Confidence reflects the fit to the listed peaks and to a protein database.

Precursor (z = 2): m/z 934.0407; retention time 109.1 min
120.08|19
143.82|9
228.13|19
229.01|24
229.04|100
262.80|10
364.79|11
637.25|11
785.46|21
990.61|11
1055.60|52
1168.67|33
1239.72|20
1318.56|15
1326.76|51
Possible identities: {"INLSLSALGNVIAALAGNR": "strong, 90%"}
Calculated mass: 1866.0687 Da | Error: -1.0 ppm | Bond coverage: 6 of 18 | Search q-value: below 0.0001 | Protein: Kinesin-like protein KIF3C (KIF3C, O14782) | Residues: 293-311 | Measured neutral mass: 1866.067 Da | Stretches of unproven order: I1-N2, L3-L5, G9-V11, I12-R19
Assignments:
120.08|19 (n/a)
143.82|9 (n/a)
228.13|19 (b2+)
229.01|24 (n/a)
229.04|100 (n/a)
262.80|10 (n/a)
364.79|11 (n/a)
637.25|11 (n/a)
785.46|21 (y8+)
990.61|11 (n/a)
1055.60|52 (y11+)
1168.67|33 (y12+)
1239.72|20 (y13+)
1318.56|15 (n/a)
1326.76|51 (y14+)

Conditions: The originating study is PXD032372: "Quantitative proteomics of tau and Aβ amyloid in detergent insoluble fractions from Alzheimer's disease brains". Sample organism: Homo sapiens. Sample conditions: material: frontal cortex; clinical group: Alzheimer's disease. Digestion: trypsin. Fragmentation was carried out by HCD, with Orbitrap Eclipse as the instrument.